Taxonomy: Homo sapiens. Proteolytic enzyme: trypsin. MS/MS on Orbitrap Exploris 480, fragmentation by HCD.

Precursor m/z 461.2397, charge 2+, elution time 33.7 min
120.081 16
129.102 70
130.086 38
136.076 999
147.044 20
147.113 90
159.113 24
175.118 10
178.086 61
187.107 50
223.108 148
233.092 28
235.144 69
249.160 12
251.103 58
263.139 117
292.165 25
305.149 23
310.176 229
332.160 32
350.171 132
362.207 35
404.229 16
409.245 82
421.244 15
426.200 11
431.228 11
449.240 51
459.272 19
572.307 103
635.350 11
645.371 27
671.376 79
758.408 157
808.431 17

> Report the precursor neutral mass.
From (m/z − 1.00728) × 2 we get 920.465 Da.

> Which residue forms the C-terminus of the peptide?
K (lysine).

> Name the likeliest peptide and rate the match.
YSVYVYK
Confidence: secure

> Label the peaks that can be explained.
147.113: y1
310.176: y2
409.245: y3
572.307: y4
671.376: y5
758.408: y6
251.103: b2
350.171: b3
129.102: y1-18
130.086: y1-17
292.165: y2-18
233.092: b2-18
332.160: b3-18
223.108: a2
159.113: SV-28 internal
187.107: SV internal
235.144: VY-28 internal
263.139: VY internal
362.207: VYV internal
426.200: YVY internal
449.240: SVYV internal
136.076: imm(Y)

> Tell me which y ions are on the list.
y1, y2, y3, y4, y5 and y6.

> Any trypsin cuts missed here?
Zero missed sites.

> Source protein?
Histone H2B type 1-D (H2BC5, P58876), residues 38 to 44 (other genes whose proteins hold it: 8).